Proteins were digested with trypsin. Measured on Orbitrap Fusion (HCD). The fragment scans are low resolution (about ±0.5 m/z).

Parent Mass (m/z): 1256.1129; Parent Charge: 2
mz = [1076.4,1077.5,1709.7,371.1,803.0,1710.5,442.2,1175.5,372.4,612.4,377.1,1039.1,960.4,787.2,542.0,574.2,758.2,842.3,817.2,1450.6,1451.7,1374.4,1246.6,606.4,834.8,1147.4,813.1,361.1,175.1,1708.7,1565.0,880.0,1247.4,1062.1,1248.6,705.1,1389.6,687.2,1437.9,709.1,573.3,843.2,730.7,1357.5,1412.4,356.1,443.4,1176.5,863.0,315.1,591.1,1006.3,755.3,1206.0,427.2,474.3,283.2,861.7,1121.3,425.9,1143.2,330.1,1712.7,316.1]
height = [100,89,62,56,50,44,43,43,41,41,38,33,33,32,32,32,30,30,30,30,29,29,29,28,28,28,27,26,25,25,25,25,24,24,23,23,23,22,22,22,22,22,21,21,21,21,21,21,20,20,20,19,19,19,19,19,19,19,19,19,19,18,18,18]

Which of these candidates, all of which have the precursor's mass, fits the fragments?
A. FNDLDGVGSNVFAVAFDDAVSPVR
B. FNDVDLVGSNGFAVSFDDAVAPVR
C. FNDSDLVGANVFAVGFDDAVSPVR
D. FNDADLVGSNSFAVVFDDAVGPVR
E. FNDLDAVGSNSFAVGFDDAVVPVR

B fits best. For the b and y ions, the match counts are 6 for A, 14 for B, 4 for C, 4 for D and 5 for E.

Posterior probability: 99%
Ion assignments: y1+ at 175.1; y3+ at 371.1; b3+ at 377.1; y4+ at 442.2; b5-H2O+ at 573.3; b5-NH3+ at 574.2; b5+ at 591.1; y6+ at 612.4; b6-NH3+ at 687.2; y8+ or b8-H2O+ at 842.3; y10+ at 1076.4; y11+ at 1175.5; y11+ isotope at 1176.5; y12+ at 1246.6; y14+ at 1450.6; y14+ isotope at 1451.7; y17+ at 1708.7